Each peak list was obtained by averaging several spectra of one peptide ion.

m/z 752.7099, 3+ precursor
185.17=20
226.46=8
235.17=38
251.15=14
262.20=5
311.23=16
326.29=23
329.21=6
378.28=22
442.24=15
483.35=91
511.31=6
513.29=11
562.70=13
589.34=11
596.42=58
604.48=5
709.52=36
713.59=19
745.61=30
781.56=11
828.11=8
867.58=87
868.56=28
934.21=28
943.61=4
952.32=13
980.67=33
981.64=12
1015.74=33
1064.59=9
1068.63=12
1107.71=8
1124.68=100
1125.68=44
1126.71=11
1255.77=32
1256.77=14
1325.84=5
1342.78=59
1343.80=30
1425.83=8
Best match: LLVYDYM[+15.9949]SMGSLSALLHGNR (confidence 0.95)
PTMs: oxidation on M7
Elemental formula: C99H158N26O30S2
Explained intensity: 72%
Fragment ions: 1124.68 -> y11, 483.35 -> y4, 867.58 -> y8, 1342.78 -> y13, 596.42 -> y5, 1125.68 -> y11 M+1, 709.52 -> y6, 1015.74 -> y18 2+, 980.67 -> y9, 1255.77 -> y12, 1343.80 -> y13 M+1, 745.61 -> y14 2+, 868.56 -> y8 M+1, 326.29 -> b3, 1256.77 -> y12 M+1, 562.70 -> y11 2+, 981.64 -> y9 M+1, 1107.71 -> y11-NH3, 329.21 -> y3-NH3, 604.48 -> b5, 1325.84 -> y13-NH3

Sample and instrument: The specimen is from Zea mays. Precursor fragmentation: HCD. Low-resolution MS/MS; allow 0.5 m/z on fragment masses.